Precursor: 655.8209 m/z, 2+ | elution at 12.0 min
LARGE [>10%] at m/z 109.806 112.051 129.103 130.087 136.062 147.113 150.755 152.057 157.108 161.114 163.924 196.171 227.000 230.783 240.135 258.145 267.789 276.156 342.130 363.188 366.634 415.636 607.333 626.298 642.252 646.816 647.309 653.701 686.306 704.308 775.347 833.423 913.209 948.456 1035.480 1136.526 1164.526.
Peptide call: RPAPNAPEDSEK, very high, 99%
PTMs: none; Elemental formula: C54H87N17O21; Theoretical neutral mass: 1309.6262 Da; Intensity explained: 72%; Backbone bonds with an ion: 6 of 11; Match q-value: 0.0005; Measured neutral mass: 1309.627 Da; Residues the ladder does not order: R1-N5, P7-E8
Ion assignments: 129.103 y1-H2O; 130.087 y1-NH3; 147.113 y1; 258.145 y2-H2O; 276.156 y2; 342.130 PED internal; 363.188 y3; 607.333 b6; 646.816 parent-H2O++; 647.309 parent-NH3++; 686.306 y6-H2O; 704.308 y6; 775.347 y7; 833.423 b8; 948.456 b9; 1035.480 b10; 1136.526 y11-H2O; 1164.526 b11

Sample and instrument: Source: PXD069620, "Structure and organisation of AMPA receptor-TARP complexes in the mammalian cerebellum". Taxonomy: Sus scrofa domesticus. Sample conditions: material: cerebellar synaptosome AMPA receptor complexes; treatment: GluA4 nanobody (Nb74) pull-down. Proteins were cut into peptides with trypsin. Fragmentation by HCD; spectra measured on Q Exactive Plus.